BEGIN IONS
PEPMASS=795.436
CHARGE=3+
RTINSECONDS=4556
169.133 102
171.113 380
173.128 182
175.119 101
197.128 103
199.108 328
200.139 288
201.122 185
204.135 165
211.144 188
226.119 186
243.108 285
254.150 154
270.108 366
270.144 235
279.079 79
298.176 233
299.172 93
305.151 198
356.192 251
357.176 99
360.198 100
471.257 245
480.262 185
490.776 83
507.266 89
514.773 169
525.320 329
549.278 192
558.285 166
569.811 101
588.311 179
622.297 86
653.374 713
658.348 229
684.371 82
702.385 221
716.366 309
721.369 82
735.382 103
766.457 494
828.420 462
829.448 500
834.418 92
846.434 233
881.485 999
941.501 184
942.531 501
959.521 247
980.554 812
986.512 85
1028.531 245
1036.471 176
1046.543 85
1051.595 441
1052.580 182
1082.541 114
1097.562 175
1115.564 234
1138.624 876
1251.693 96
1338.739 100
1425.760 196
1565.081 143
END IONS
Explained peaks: 169.133 = int PV-CO, 171.113 = a2+, 173.128 = int SL-CO, 197.128 = int PV, 199.108 = b2+, 201.122 = int SL, 204.135 = y1+, 254.150 = int PVG, 298.176 = b3+, 357.176 = int DLGA, 490.776 = y9++, 525.320 = y4+, 569.811 = y11++, 653.374 = y6+, 684.371 = b7-H2O+, 702.385 = b7+, 766.457 = y7+, 828.420 = b9-H2O+, 846.434 = b9+, 881.485 = y8+, 941.501 = b10-H2O+, 959.521 = b10+, 980.554 = y9+, 1028.531 = b11-H2O+, 1046.543 = b11+, 1051.595 = y10+, 1115.564 = b12-H2O+, 1138.624 = y11+, 1251.693 = y12+, 1338.739 = y13+, 1425.760 = y14+
Proposed peptide: TPVGSFLGSLSSLSAVDLGAHAIK[Carbamidomethyl] (55%); or TPVGSFLGSLSSLSAVDLGAH[Carbamidomethyl]AIK (20%)
Localization is not certain.

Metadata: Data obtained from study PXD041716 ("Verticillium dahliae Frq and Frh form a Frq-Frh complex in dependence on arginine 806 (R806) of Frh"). The sample was sourced from Verticillium dahliae JR2. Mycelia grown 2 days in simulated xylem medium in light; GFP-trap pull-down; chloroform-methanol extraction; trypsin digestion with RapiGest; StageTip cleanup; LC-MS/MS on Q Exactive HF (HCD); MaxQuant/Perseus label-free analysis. Sample details: strain: JR2; material: mycelium; medium: simulated xylem medium (liquid); time: 2 days. Digestion enzyme: trypsin. How were the spectra acquired? On Q Exactive HF, using HCD.